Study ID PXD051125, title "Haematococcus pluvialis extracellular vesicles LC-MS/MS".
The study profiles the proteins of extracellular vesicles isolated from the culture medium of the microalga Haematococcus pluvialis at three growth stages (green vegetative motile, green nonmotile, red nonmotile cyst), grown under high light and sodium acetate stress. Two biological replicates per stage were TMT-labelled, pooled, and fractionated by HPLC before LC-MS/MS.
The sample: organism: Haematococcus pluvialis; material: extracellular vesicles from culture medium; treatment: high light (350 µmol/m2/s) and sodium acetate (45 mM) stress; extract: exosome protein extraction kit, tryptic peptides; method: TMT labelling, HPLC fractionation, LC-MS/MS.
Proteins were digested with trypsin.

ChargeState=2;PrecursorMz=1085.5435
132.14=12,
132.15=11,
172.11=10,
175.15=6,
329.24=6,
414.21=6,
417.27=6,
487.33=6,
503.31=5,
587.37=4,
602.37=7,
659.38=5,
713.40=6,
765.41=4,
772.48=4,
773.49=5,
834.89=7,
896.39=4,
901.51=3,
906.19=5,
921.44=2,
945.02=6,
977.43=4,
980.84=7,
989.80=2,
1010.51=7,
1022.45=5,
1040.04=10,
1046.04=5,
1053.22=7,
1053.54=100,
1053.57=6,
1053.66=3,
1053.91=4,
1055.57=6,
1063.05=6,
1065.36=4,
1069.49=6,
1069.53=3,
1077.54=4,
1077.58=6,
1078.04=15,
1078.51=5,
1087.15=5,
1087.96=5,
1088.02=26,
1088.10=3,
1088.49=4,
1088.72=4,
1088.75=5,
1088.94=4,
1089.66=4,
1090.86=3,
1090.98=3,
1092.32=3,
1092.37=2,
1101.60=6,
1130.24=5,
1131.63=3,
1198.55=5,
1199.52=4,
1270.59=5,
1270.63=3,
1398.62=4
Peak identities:
765.41 → y4
1069.49 → y7
1198.55 → y8
1398.62 → y10
921.44 → y15++
329.24 → b1
503.31 → b3
602.37 → b4
772.48 → b6
901.51 → b7
1101.60 → b9
587.37 → y3-CH4SO
Ranking:
- (+229.16)-VSSVGIEAEGSC(+57.02)NM(+15.99)QK(+229.16) [highly likely, 90%]
Molecular formula: C83[13C]8H154N22[15N]2O32S2
Precursor error: -4.0 ppm
Bonds covered: 8 of 15
Protein: CobW C-terminal domain-containing protein (HaLaN_02940, A0A699YY99)
Observed mass: 2169.072 Da
Residues the ladder does not order: G5-I6, G10-C12, N13-K16